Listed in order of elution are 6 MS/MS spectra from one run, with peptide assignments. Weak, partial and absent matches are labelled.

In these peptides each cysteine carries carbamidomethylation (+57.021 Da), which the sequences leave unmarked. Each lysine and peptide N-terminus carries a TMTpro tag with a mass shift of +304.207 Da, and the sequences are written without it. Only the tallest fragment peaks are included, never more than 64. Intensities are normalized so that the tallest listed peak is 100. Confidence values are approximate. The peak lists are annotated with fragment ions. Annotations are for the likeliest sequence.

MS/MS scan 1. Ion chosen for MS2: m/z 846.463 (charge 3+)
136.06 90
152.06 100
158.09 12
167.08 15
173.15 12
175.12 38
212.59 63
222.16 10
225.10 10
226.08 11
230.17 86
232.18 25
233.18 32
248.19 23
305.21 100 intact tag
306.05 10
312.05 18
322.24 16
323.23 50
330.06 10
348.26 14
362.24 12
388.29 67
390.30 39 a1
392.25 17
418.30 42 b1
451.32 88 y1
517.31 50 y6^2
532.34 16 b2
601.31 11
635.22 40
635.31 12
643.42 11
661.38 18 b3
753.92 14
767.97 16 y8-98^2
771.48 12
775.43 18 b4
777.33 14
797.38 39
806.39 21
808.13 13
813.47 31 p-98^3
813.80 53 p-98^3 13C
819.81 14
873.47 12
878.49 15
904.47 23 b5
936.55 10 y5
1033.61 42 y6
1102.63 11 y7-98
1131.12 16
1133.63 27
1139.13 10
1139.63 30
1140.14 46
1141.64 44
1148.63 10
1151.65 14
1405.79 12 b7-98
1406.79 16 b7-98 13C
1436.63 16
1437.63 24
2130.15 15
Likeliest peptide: INENEKS(ph)PSQNRK via the M+1 peak
Assignment confidence: confident

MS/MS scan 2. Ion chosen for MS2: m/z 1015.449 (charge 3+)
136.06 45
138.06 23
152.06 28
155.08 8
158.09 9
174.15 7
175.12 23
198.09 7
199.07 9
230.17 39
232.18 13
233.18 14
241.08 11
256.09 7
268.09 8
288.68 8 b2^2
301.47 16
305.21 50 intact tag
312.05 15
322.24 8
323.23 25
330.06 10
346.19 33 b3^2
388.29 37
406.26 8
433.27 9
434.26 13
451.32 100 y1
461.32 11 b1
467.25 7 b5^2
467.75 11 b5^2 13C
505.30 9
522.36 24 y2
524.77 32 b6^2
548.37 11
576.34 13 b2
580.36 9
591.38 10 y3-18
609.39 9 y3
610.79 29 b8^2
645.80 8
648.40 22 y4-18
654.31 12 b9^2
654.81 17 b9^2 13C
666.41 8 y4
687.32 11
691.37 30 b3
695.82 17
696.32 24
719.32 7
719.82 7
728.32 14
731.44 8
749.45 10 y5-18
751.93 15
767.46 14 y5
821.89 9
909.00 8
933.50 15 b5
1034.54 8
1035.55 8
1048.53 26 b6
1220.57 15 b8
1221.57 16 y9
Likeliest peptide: RDDIEDGDSM(ox)ISS(ph)ATS(ph)DTGSAK via the M+2 peak
Assignment confidence: doubtful
Other possibilities: RDDIEDGDSM(ox)ISS(ph)AT(ph)SDTGSAK via the M+2 peak (doubtful); RDDIEDGDSM(ox)IS(ph)S(ph)ATSDTGSAK via the M+2 peak (doubtful); RDDIEDGDSM(ox)ISSAT(ph)S(ph)DTGSAK via the M+2 peak (doubtful)
Localization is not certain.

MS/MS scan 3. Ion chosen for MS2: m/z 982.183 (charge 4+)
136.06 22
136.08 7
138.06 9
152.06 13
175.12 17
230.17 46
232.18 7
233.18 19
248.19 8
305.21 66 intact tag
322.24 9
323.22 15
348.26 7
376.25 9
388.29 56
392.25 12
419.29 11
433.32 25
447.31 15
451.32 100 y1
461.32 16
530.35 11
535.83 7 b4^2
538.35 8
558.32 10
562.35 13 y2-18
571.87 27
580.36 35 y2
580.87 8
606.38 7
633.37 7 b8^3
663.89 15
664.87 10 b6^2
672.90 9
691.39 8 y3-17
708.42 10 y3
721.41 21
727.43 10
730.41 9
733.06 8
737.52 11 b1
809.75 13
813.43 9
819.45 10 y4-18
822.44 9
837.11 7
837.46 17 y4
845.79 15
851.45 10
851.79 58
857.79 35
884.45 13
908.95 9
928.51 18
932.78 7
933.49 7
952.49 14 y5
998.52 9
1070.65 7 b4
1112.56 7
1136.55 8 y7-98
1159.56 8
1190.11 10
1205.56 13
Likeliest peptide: KGFEEEHKDS(ph)DDDS(ph)S(ph)DDEQEK
Assignment confidence: fairly confident

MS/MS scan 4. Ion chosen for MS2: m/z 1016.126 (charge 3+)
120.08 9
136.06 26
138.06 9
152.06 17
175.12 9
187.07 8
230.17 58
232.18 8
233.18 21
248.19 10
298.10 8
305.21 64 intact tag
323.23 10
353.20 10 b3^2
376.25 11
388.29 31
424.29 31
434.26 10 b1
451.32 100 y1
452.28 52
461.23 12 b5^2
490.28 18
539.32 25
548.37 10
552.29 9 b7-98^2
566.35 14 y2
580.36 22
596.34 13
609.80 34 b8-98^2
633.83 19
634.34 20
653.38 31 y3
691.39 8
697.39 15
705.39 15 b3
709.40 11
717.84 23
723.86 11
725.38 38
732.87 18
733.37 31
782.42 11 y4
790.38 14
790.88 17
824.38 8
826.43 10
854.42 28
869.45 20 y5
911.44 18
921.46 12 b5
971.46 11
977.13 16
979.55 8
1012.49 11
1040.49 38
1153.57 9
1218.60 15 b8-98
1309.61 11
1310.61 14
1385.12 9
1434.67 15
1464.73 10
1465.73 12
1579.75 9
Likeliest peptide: ERDSELS(ph)DSDSGYGVGHSESDK via the M+2 peak
Assignment confidence: fairly confident

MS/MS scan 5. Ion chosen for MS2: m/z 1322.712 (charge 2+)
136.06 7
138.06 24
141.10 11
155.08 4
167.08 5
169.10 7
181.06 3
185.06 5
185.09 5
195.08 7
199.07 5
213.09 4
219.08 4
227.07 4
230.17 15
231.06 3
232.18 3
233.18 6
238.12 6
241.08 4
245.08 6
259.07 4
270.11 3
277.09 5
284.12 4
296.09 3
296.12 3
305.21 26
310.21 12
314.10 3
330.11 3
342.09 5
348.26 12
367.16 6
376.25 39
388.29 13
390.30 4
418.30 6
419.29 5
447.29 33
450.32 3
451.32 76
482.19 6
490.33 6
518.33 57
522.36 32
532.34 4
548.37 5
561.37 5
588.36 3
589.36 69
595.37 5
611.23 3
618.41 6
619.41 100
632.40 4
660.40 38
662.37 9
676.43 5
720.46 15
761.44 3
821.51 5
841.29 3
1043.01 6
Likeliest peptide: no peptide assigned

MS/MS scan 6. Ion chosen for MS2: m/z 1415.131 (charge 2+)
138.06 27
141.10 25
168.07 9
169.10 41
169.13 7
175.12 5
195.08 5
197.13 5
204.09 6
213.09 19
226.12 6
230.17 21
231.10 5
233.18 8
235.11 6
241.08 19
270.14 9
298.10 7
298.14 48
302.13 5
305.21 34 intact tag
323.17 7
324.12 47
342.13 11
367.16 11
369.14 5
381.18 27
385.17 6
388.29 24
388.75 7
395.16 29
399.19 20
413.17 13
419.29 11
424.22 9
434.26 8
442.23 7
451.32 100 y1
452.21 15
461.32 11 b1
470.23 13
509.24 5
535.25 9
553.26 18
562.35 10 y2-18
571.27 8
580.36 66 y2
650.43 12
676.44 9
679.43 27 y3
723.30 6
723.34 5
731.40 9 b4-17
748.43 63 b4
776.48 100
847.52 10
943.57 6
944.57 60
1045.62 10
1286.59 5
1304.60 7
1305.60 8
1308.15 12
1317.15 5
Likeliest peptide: RTADSS(ph)SSEDEEEY(ph)VVEK via the M+1 peak
Assignment confidence: doubtful
Other possibilities: RTADSS(ph)S(ph)SEDEEEYVVEK via the M+1 peak (doubtful); RTADSS(ph)SS(ph)EDEEEYVVEK via the M+1 peak (doubtful); RTADSSS(ph)S(ph)EDEEEYVVEK via the M+1 peak (doubtful)
Localization is not certain.

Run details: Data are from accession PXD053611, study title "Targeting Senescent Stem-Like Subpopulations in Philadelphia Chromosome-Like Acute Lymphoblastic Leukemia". The sample comes from Mus musculus. Cleaved with trypsin. Setup: Q Exactive HF, HCD.